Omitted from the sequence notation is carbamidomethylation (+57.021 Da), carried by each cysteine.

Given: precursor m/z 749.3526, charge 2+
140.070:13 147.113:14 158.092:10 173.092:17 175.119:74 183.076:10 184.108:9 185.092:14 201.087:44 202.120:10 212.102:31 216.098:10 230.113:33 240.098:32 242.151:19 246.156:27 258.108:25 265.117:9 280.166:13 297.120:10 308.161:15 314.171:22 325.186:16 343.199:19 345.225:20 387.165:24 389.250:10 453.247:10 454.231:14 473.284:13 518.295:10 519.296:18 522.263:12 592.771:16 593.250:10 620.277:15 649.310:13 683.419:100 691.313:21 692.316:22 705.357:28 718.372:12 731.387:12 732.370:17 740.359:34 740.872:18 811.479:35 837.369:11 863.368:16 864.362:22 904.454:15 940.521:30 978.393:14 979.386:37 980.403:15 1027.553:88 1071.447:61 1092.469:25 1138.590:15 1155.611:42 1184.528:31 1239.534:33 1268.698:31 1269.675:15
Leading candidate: EALID(-18.01)HGEEFAER
Match confidence: 0.85
Could also be: none
Modified residues: dehydration on D5; Chemical formula: C65H96N18O23; Error: +0.7 ppm; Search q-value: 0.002; Residues whose order the peaks leave open: E1-A2, D5-H6, G7-E9, F10-E12
Identified fragments: y1-NH3+ (158.09) | a2+ (173.09) | y1+ (175.12) | b2-H2O+ (183.08) | b2+ (201.09) | b3+ (314.17) | y4+ (522.26) | y10++ (592.77) | y11++ (649.31) | y7+ (837.37) | y9+ (1071.45) | y10+ (1184.53)

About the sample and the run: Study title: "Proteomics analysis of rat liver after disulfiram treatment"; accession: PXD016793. Sample from Rattus norvegicus. Sample conditions: strain: Sprague-Dawley; material: liver; treatment: disulfiram; dose: 100 mg/kg body weight; medium: standard diet; time: 12 weeks. Enzymatic digestion was performed using trypsin. Instrument: Q Exactive, HCD.